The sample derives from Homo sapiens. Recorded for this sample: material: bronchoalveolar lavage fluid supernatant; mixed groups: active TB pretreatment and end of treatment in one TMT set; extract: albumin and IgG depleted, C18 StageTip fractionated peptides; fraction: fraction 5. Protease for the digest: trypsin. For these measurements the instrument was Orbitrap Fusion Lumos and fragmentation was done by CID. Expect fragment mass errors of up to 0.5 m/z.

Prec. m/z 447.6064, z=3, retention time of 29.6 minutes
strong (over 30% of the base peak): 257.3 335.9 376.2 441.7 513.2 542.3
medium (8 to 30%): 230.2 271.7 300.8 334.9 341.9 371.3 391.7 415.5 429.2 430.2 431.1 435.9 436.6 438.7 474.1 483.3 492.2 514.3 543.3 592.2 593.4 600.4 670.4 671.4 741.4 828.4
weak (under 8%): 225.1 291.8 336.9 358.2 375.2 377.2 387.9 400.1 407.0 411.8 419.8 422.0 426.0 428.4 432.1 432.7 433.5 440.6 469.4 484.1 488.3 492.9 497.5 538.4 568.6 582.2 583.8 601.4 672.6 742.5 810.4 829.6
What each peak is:
ion	m/z
y1	376.2
y2	513.2
y2^2	257.3
y3	600.4
y3^2	300.8
y4	671.4
y7^2	492.2
b2	429.2
b3	542.3
b4	670.4
b4^2	335.9
b5	741.4
b5^2	371.3
b6	828.4
b6-H2O	810.4
b7^2 or y7-H2O^2	483.3
p-H2O^3	441.7
y1 13C	377.2
b3 13C	543.3
y3 13C	601.4
y4 13C	672.6
b5 13C	742.5
b6 13C	829.6
Call: (+229.16)-QAIQASHK(+229.16)
Assignment confidence: secure
PTMs: a TMT 6/10/11-plex tag on the N-terminus and a TMT 6/10/11-plex tag on K8 | Elemental formula: C53[13C]8H103N15[15N]2O16 | Calculated mass: 1339.7978 Da | Organism: Homo sapiens | Precursor neutral mass: 1339.797 Da | Order not fixed by the main ion series: none